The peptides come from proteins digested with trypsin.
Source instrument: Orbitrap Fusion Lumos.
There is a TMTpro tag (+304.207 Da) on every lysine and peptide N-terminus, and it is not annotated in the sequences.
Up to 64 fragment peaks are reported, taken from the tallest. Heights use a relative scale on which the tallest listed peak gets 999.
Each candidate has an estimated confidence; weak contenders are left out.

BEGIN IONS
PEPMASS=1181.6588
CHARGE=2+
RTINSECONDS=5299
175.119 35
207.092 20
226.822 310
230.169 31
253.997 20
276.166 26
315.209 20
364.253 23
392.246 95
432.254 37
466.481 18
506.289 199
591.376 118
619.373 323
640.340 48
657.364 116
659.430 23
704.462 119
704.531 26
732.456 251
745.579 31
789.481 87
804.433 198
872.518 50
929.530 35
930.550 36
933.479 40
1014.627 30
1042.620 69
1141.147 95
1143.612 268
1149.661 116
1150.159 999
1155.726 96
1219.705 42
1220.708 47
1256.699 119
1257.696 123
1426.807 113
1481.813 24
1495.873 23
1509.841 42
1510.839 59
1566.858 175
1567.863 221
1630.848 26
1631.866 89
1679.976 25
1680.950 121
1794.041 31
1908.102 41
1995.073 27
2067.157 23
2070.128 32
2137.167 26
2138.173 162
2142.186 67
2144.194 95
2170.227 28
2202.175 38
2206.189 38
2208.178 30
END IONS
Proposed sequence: SNLIGM(+15.99)GILPLEFPQGVTR (prob. 99%)
Modifications: oxidation on M6; Molecular formula: C100[13C]7H177N25[15N]2O30S; Mass error: -0.9 ppm; Bonds covered: 14 of 18; Observed mass: 2361.303 Da
Ion assignments: b3 619.373; y10 1143.612; b4 732.456; y15-CH4SO iso1 1567.863; b2 506.289; y7 804.433; y15-CH4SO 1566.858; y11 iso1 1257.696; a4 704.462; y11 1256.699; a3 591.376; y6 657.364; precursor-CH4SO 2+ 1149.661; y13 1426.807; b1 392.246; b5 789.481; b8-CH4SO 1042.620; y14-CH4SO iso1 1510.839; b6-CH4SO 872.518; y6-NH3 640.340; b9 iso1 1220.708; y14-CH4SO 1509.841; b9 1219.705; y8 933.479; y4 432.254; b7-CH4SO 929.530; y1 175.119; b17-NH3 2070.128; y15 1630.848; y2 276.166; a1 364.253